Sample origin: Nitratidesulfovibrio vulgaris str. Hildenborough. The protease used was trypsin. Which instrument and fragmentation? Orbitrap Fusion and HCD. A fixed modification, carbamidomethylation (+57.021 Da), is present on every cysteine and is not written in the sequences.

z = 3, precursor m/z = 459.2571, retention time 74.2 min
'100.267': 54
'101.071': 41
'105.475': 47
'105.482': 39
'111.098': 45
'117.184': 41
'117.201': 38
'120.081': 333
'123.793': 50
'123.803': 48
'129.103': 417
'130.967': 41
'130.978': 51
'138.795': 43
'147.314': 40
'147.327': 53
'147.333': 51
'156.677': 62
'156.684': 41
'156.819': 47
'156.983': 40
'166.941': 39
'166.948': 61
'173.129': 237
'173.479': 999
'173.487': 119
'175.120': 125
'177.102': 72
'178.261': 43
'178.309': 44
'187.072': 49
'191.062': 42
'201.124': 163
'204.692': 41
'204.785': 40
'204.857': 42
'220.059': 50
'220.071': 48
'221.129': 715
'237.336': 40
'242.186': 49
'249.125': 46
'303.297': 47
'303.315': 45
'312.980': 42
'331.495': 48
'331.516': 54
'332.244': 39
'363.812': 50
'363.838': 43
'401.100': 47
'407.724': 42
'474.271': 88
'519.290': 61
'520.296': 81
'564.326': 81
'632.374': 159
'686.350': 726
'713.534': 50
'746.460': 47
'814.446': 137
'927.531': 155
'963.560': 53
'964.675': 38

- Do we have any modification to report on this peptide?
  Negative.

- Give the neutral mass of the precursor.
  1374.749 Da [(m/z − 1.00728) × 3].

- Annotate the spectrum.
  175.120	y1
474.271	y4
686.350	y6
814.446	y7
407.724	y7 2+
927.531	y8
564.326	y10 2+
249.125	b2
221.129	a2
120.081	immonium F

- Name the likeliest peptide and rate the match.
  - TFSIIKPDAVER (0.99)

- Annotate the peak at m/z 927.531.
  Peak at m/z 927.531, assigned y8: the last 8 residues (IKPDAVER), charge 1+.

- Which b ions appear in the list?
  b2.